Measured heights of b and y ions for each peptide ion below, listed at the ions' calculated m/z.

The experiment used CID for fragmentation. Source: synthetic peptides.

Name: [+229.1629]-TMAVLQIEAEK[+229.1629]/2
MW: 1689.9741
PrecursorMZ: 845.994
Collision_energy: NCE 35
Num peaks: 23
331.2179 19 b1
376.2757 36 y1
462.2584 32 b2
473.7740 1 y6²⁺
505.3183 33 y2
533.2955 83 b3
576.3555 66 y3
615.3688 1 y9²⁺
632.3639 100 b4
680.8890 3 y10²⁺
705.3980 71 y4
745.4479 76 b5
818.4821 76 y5
873.5065 78 b6
946.5406 48 y6
986.5906 47 b7
1059.6248 100 y7
1115.6332 42 b8
1158.6931 39 y8
1186.6703 17 b9
1229.7302 24 y9
1315.7129 28 b10
1360.7708 21 y10

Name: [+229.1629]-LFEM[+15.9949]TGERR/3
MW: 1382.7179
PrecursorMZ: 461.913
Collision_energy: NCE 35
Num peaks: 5
166.1137 100 y2²⁺
490.3227 20 b2
605.3104 40 b8²⁺
619.3653 80 b3
1053.5125 20 b7

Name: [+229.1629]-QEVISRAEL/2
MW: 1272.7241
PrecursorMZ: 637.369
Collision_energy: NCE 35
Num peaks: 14
358.2288 25 b1
394.2372 1 y7²⁺
471.7821 54 b6²⁺
487.2714 46 b2
488.2827 14 y4
507.3007 14 b7²⁺
571.8220 100 b8²⁺
575.3148 14 y5
586.3398 45 b3
688.3988 18 y6
699.4238 57 b4
786.4559 16 b5
787.4672 47 y7
916.5098 38 y8

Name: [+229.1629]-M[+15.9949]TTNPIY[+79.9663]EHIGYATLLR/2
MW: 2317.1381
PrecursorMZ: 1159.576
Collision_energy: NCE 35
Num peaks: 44
377.2056 15 b1
401.2871 8 y3
453.7740 2 y8²⁺
478.2533 5 b2
502.3347 17 y4
573.3719 19 y5
579.3010 7 b3
586.8248 12 y10²⁺
693.3439 42 b4
706.8096 9 b9²⁺
708.3396 5 y11²⁺
736.4352 19 y6
763.3516 2 b10²⁺
764.8816 2 y12²⁺
790.3967 16 b5
791.8624 8 b11²⁺
793.4567 80 y7
813.4080 12 y13²⁺
870.4294 2 y14²⁺
873.3940 15 b12²⁺
903.4807 22 b6
906.5407 33 y8
908.9125 10 b13²⁺
920.9533 7 y15²⁺
959.4364 3 b14²⁺
971.4771 18 y16²⁺
1015.9785 71 b15²⁺
1043.5996 89 y9
1072.5205 11 b16²⁺
1146.5104 16 b7
1172.6422 25 y10
1275.5530 30 b8
1412.6119 24 b9
1415.6719 32 y11
1525.6959 33 b10
1528.7560 22 y12
1582.7174 6 b11
1625.8087 100 y13
1739.8517 19 y14
1745.7808 8 b12
1816.8179 5 b13
1840.8993 5 y15
1917.8655 1 b14
1941.9470 17 y16

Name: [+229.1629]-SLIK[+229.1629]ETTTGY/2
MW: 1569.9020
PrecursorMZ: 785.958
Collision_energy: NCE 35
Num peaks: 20
317.2022 19 b1
340.1503 2 y3
430.2863 23 b2
441.1980 1 y4
515.3391 82 b5²⁺
542.2457 3 y5
543.3704 34 b3
565.8629 63 b6²⁺
571.3187 1 y8²⁺
616.3867 92 b7²⁺
666.9106 76 b8²⁺
671.2883 4 y6
695.4213 100 b9²⁺
900.6282 11 b4
1028.5461 46 y7
1029.6709 21 b5
1130.7185 7 b6
1141.6302 23 y8
1231.7662 4 b7
1254.7142 14 y9

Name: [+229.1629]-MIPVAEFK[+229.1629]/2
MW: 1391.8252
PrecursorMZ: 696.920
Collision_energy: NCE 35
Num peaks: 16
361.2107 36 b1
362.2156 2 y4²⁺
376.2757 22 y1
474.2948 43 b2
516.8182 1 y7²⁺
523.3442 13 y2
571.3475 4 b3
652.3867 6 y3
670.4160 5 b4
723.4238 9 y4
741.4531 3 b5
822.4922 4 y5
870.4957 8 b6
919.5450 100 y6
1017.5640 3 b7
1032.6292 12 y7

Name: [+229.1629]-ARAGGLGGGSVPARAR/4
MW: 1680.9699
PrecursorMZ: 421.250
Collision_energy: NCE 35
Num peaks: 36
175.1190 7 y1
201.6322 1 y3²⁺
229.1579 6 b2²⁺
246.1561 4 y2
264.6764 2 b3²⁺
285.6772 55 y5²⁺
293.1871 2 b4²⁺
301.2073 2 b1
309.8421 1 y10³⁺
321.6979 2 b5²⁺
335.2114 4 y6²⁺
347.5368 2 y11³⁺
366.5440 1 y12³⁺
378.2399 4 b6²⁺
378.7274 6 y7²⁺
385.5511 7 y13³⁺
402.2572 5 y3
407.2381 17 y8²⁺
409.2302 18 y14³⁺
435.7488 14 y9²⁺
457.3084 4 b2
461.2639 2 y15³⁺
463.7721 86 b9²⁺
473.2943 7 y4
479.6143 24 b14³⁺
503.2933 12 b15³⁺
507.2881 100 b10²⁺
520.8016 8 y11²⁺
528.3455 8 b3
549.3123 6 y12²⁺
556.8223 44 b11²⁺
570.3470 31 y5
577.8231 11 y13²⁺
613.3416 11 y14²⁺
640.8672 2 b13²⁺
1013.5690 3 b10